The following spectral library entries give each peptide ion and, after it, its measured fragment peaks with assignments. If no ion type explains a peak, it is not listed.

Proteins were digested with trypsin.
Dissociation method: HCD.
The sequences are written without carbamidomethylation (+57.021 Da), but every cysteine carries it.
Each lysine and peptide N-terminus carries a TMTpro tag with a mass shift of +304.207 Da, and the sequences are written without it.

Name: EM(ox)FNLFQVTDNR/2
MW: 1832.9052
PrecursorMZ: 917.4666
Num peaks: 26
112.0874 5 immonium R-NH3
120.0813 8 immonium F
175.1191 17 y1
272.1357 15 y2-NH3
289.1620 86 y2
305.2143 13 intact tag
406.2621 10 a1
434.2572 29 b1
488.2112 4 y4-NH3
505.2363 7 y4
517.2939 6 b2-CH4SO
604.3058 4 y5
732.3624 6 y6
778.4056 10 b4-CH4SO
879.4309 7 y7
885.4606 100 precursor-CH4SO 2+
891.4886 11 b5-CH4SO
955.4898 6 b5
992.5127 5 y8
1038.5582 8 b6-CH4SO
1102.5547 4 b6
1106.5553 7 y9
1166.6163 7 b7-CH4SO
1253.6241 7 y10
1336.6642 15 y11-CH4SO
1481.7571 7 b10-CH4SO
How sure: strong

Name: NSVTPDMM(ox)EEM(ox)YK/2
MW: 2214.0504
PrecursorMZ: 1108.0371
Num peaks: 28
305.2145 24 intact tag
391.2623 10 a1
419.2576 46 b1
451.3202 66 y1
478.2946 15 a2
488.2794 7 b2-H2O
506.2899 58 b2
577.3631 31 a3
587.3477 15 b3-H2O
605.3580 74 b3
614.3838 36 y2
678.4114 10 a4
688.3947 8 b4-H2O
697.4210 24 y3-CH4SO
706.4059 100 b4
761.4197 10 y3
826.4630 13 y4-CH4SO
890.4625 7 y4
918.4860 36 b6
955.5065 8 y5-CH4SO
1049.5266 12 b7
1076.0355 10 precursor-CH4SO 2+
1233.5863 8 y7-CH4SO
1234.5885 10 y7-CH4SO isotope
1390.6494 5 b10-CH4SO
1391.6552 8 b10-CH4SO isotope
1445.6641 17 y9-CH4SO
1446.6652 29 y9-CH4SO isotope
How sure: strong